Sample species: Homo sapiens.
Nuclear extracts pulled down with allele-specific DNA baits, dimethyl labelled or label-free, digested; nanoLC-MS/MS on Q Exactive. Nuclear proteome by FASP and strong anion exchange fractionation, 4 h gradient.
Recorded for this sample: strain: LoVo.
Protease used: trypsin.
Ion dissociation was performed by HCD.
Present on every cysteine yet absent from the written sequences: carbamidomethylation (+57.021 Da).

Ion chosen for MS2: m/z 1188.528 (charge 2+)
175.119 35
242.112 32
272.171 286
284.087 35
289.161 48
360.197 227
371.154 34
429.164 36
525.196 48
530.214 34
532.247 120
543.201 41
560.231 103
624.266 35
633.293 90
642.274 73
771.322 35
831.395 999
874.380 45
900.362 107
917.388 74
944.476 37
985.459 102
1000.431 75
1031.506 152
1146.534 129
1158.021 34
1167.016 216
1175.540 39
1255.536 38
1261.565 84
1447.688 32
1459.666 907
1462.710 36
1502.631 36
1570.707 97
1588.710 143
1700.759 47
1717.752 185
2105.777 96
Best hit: [+43.0058]-SKEGDVEEPTDDSLPTTGDAGGR, probability 99%
PTMs: carbamylation on the N-terminus; Calculated mass: 2375.0361 Da; Protein: General transcription factor 3C polypeptide 4 (GTF3C4, Q9UKN8); Position in protein: 640-662; Species: Homo sapiens; Observed mass: 2375.041 Da; Residues whose order the peaks leave open: S1-D5, P9-T10, P15-T16, G18-D19
What each peak is: y(1)+ at 175.12, b(2)-NH3+ at 242.11, y(3)+ at 289.16, y(4)+ at 360.20, b(3)-NH3+ at 371.15, internal-PTDD at 429.16, y(6)+ at 532.25, b(5)-NH3+ at 543.20, b(5)+ at 560.23, y(7)+ at 633.29, b(6)-NH3+ at 642.27, b(7)-NH3+ at 771.32, y(9)+ at 831.40, b(8)-NH3+ at 900.36, b(8)+ at 917.39, y(10)+ at 944.48, b(19)-NH3++ at 1000.43, y(11)+ at 1031.51, y(12)+ at 1146.53, y(13)+ at 1261.57, y(15)+ at 1459.67, y(16)-H2O+ at 1570.71, y(16)+ at 1588.71, y(17)+ at 1717.75